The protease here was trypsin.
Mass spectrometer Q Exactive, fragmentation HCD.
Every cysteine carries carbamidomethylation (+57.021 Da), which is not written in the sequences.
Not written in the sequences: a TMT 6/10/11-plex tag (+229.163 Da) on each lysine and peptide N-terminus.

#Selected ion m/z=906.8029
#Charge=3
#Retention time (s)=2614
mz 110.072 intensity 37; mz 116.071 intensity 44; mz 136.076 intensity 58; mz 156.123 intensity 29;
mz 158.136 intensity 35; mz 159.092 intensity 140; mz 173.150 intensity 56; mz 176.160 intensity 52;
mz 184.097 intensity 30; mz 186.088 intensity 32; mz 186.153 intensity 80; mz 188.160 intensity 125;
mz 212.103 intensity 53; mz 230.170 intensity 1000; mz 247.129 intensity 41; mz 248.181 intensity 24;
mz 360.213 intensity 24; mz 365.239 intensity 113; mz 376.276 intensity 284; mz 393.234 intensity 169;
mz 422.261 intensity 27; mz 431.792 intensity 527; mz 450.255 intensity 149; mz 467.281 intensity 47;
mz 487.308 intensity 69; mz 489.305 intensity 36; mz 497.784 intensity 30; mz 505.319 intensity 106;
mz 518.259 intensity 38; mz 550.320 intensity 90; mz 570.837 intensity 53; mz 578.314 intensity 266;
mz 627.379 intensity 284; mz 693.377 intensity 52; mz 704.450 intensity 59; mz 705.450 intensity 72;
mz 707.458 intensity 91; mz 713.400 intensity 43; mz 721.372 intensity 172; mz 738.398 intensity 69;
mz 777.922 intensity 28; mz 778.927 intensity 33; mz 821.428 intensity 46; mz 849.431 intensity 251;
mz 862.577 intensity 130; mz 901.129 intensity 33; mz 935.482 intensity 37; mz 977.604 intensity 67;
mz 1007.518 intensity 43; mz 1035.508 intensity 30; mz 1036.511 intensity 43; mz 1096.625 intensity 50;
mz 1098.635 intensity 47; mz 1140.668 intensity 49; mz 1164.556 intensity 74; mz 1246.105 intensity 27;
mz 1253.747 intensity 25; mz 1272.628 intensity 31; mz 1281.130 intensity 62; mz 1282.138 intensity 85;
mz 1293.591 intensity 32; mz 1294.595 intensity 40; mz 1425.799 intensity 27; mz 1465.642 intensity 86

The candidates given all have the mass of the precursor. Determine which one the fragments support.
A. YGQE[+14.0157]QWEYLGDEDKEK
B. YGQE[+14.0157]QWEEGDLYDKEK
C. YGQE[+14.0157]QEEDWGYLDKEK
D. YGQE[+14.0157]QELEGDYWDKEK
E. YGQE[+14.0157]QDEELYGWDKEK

B, YGQE[+14.0157]QWEEGDLYDKEK.

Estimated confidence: 90%
Assignments:
y1	376.276
y2	505.319
y3	862.577
y3²⁺	431.792
y4	977.604
y4²⁺	489.305
y5	1140.668
y5²⁺	570.837
y6	1253.747
y6²⁺	627.379
y8	1425.799
y8²⁺	713.400
y9²⁺	777.922
y11²⁺	935.482
b1	393.234
b2	450.255
b3	578.314
b4	721.372
b5	849.431
b6	1035.508
b7	1164.556
b8	1293.591
b10	1465.642
y2-H2O	487.308
a1	365.239
a2	422.261
a3	550.320
a4	693.377
a6	1007.518
prec-NH3³⁺	901.129
int. GQ	186.088
imm(Y)	136.076
imm(W)	159.092
tag ion	230.170
b8 M+1	1294.595